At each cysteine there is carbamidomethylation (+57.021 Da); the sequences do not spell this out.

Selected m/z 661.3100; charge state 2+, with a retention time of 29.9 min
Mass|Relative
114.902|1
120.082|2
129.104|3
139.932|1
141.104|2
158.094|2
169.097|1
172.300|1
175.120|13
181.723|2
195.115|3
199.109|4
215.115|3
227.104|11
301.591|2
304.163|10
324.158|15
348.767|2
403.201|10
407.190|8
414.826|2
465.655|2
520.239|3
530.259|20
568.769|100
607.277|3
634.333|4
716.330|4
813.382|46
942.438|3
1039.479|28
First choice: [Carbamyl]-AAPPEPGEPEER
Certainty: 99%
Mods: carbamylation on the N-terminus
Molecular formula: C55H84N16O22
Calculated mass: 1320.5946 Da
Cleavages seen: 8 of 11
Source protein: Cytochrome c oxidase assembly protein COX20, mitochondrial (COX20, Q5RI15)
Species: Homo sapiens
Order not fixed by the main ion series: A1-A2, G7-E8, P9-E10
Matched peaks:
- 568.769: y10^2
- 813.382: y7
- 1039.479: y9
- 530.259: y4
- 324.158: internal PPE
- 175.120: y1
- 227.104: internal PE
- 304.163: y2
- 407.190: y7^2
- 199.109: internal PE-CO
- 716.330: y6
- 607.277: internal PPEPGE
- 942.438: y8
- 520.239: y9^2
- 195.115: internal PP
- 141.104: internal AP-CO
- 158.094: a2
- 169.097: internal AP

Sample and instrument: Organism of origin: Homo sapiens. The peptides come from proteins digested with trypsin. Frag. method: HCD.